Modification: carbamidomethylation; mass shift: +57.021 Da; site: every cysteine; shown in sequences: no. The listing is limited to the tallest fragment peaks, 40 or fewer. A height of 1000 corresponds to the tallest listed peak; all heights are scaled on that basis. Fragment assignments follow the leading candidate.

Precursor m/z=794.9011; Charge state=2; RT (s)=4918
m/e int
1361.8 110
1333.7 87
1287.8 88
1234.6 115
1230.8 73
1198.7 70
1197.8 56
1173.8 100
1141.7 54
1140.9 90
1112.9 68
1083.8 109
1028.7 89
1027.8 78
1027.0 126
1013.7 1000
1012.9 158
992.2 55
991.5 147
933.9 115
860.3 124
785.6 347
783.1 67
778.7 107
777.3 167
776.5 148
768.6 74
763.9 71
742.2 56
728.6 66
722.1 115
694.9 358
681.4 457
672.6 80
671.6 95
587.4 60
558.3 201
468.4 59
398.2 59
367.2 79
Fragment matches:
- y4, 468.4
- y6 +PY, 728.6
- y7 +G, 785.6
- y9 +PM, 1013.7
- y10 +C, 1173.8
- y10 2+, 587.4
- y11 +G, 1230.8
- y12 +G, 1287.8
- y13 2+ +T, 694.9
- b12, 1234.6
- b13 +V, 1333.7
- y7-NH3, 768.6
- b5-H2O, 398.2
- b6-H2O, 558.3
- a8, 776.5
Leading candidate: SLTGGCPMGPYIVTK[Label:13C(6)15N(2)]
Confidence: 99%
Alternative assignments: nothing close
Modifications: a heavy SILAC label on K15
Formula: C63[13C]6H113N15[15N]2O21S2
Monoisotopic mass: 1587.7880 Da
Error: -0.2 ppm
Explained intensity: 51%
Backbone bonds with an ion: 10 of 14
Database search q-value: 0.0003
From protein: Uncharacterized protein SAV0968 (SAV0968, Q99VC2)
Residues: 195-209
Neutral mass: 1587.788 Da

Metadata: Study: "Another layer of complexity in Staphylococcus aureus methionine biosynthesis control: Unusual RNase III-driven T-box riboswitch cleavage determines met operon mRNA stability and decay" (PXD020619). The sample analysed here came from Staphylococcus aureus subsp. aureus str. Newman. Enzyme: trypsin. The spectra were recorded with CID fragmentation. Fragment masses are of low resolution, good to about 0.5 m/z.